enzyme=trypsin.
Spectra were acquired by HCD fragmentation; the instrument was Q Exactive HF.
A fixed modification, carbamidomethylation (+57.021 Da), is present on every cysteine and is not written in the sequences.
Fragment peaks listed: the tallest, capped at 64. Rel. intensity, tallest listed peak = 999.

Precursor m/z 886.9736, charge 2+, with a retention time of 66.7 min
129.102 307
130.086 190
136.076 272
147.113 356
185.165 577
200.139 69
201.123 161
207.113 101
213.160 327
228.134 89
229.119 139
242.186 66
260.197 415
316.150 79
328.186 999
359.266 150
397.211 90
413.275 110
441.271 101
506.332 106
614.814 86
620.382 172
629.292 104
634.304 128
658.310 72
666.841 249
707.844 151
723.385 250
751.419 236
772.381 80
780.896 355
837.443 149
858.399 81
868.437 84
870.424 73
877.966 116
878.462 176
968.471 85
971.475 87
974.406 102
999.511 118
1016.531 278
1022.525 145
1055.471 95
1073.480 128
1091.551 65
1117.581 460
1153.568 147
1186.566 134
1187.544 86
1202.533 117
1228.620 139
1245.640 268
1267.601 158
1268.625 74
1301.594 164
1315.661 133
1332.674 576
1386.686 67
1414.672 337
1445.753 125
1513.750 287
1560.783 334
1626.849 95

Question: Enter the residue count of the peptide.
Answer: Peptide length = 15 residues.

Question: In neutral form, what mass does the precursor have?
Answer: The expression (m/z − 1.00728) × 2 evaluates to 1771.933 Da.

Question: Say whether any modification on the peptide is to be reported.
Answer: No, none.

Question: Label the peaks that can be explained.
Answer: 129.102 = y1-H2O, 130.086 = y1-NH3, 147.113 = y1, 185.165 = a2, 201.123 = int LS, 213.160 = b2, 229.119 = int ID, 242.186 = y2-H2O, 260.197 = y2, 316.150 = int DLS, 328.186 = b3, 359.266 = y3, 413.275 = a4, 441.271 = b4, 506.332 = y4, 614.814 = y10-NH3++, 620.382 = y5, 634.304 = b11++, 666.841 = y11++, 707.844 = b12++, 723.385 = y12++, 751.419 = y6, 772.381 = y13-NH3++, 780.896 = y13++, 837.443 = y14++, 868.437 = b8-NH3, 877.966 = prec-H2O++, 878.462 = prec-NH3++, 999.511 = y8-NH3, 1016.531 = y8, 1022.525 = b9, 1117.581 = y9, 1153.568 = b10, 1228.620 = y10-NH3, 1245.640 = y10, 1267.601 = b11, 1315.661 = y11-NH3, 1332.674 = y11, 1386.686 = a12, 1414.672 = b12, 1445.753 = y12, 1513.750 = b13, 1560.783 = y13, 1626.849 = b14

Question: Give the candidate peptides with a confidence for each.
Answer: VIDLSQTQHMNFVLK (confidence 99%)

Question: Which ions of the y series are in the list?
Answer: y1, y2, y3, y4, y5, y6, y8, y9, y10, y11, y12, y13 and y14.

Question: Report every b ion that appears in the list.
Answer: b2, b3, b4, b9, b10, b11, b12, b13 and b14.

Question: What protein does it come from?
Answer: TonB-dependent receptor (PBR_1563, D8DTX7), residues 88 to 102.

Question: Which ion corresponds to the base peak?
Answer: The identity of the m/z 328.186 peak is b3: the first 3 residues (VID), charge 1+.